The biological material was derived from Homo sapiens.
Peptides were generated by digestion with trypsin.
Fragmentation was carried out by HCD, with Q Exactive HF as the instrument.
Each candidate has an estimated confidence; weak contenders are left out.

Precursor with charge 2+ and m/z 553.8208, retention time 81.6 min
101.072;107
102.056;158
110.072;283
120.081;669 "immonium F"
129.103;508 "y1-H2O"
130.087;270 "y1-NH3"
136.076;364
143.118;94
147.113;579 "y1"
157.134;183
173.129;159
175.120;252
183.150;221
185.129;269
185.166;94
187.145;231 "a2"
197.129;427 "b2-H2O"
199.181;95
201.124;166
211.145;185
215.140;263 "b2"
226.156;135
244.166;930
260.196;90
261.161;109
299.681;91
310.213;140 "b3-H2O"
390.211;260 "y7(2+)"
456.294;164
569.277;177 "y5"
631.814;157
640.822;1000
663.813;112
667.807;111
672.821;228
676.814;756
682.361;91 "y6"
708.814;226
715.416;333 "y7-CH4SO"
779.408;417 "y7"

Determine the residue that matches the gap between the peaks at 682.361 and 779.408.
gap=97.047; residue=proline (P); residue mass=97.053

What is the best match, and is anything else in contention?
1. LTLPLFGAM[+15.9949]K	0.99

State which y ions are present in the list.
y1, y5, y6 and y7.

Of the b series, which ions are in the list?
b2.

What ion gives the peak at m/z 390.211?
Peak at m/z 390.211, assigned y7(2+): the last 7 residues (PLFGAMK), charge 2+.